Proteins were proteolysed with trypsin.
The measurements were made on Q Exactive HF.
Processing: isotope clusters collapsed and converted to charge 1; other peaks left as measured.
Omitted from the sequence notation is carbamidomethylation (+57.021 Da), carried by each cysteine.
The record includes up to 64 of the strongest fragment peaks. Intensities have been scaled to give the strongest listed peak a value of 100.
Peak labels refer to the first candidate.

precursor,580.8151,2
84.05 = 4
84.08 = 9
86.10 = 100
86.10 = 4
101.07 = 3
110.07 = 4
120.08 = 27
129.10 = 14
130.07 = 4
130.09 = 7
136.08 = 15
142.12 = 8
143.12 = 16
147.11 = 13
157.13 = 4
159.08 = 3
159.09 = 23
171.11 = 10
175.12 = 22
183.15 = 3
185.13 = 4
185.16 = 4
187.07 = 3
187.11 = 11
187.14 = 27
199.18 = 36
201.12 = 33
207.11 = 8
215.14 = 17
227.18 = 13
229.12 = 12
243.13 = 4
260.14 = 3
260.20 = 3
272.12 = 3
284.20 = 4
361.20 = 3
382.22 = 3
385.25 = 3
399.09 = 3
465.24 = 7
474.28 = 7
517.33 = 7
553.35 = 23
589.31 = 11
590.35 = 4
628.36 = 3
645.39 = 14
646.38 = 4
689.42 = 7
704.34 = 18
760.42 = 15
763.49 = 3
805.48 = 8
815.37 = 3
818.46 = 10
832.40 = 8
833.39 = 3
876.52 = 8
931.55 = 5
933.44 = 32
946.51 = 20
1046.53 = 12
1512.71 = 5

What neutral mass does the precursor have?
1159.616 Da, from (m/z − 1.00728) × 2.

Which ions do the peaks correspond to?
y1 +K: 147.11
y2 +L: 260.20
y5 +GSL: 517.33
y6 +Q: 645.39
y7 +D: 760.42
y8 +W: 946.51
b2 +LT: 215.14
y1-H2O: 129.10
y1-NH3: 130.09
y6-NH3: 628.36
y8-NH3 2+: 465.24
a2: 187.14
immonium Q-NH3: 84.05
immonium K-NH3: 84.08
immonium L/I: 86.10
immonium Q: 101.07
immonium W: 159.09

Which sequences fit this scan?
* LTWDQGSLLK - 0.90